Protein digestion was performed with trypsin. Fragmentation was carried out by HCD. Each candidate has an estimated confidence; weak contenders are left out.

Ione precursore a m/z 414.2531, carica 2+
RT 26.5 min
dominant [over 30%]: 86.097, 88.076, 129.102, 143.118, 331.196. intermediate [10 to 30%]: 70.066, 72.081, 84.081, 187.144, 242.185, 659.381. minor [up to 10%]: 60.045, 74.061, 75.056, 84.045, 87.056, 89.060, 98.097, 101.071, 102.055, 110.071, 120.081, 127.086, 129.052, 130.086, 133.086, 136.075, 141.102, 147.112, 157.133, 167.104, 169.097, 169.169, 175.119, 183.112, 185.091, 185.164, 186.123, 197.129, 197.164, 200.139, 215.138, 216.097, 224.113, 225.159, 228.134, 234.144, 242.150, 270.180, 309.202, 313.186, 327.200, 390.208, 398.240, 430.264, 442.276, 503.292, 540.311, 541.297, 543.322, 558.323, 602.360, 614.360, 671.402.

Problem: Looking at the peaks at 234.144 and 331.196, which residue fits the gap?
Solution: Delta = 97.052; match: proline (P) (residue mass 97.053).

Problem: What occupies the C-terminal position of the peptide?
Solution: Lysine (K)

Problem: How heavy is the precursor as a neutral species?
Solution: A neutral mass of 826.492 Da follows from (m/z − 1.00728) × 2.

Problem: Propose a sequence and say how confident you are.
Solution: {"[+57.0215]-VIQVPSK": 0.90}

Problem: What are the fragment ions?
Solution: y1 (147.112), y2 (234.144), y3 (331.196), y4 (430.264), y5 (558.323), y6 (671.402), b2 (270.180), b3 (398.240), y1-NH3 (130.086), y3-H2O (313.186), y5-H2O (540.311), y5-NH3 (541.297), y6-H2O^2 (327.200), a1 (129.102), a2 (242.185), int(PS) (185.091), int(VP) (197.129), int(QV-CO) (200.139), int(QV) (228.134), int(IQ) (242.150), imm(S) (60.045), imm(P) (70.066), imm(V) (72.081), imm(Q-NH3) (84.045), imm(K-NH3) (84.081), imm(L/I) (86.097), imm(Q) (101.071)

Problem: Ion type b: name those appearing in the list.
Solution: b2 and b3.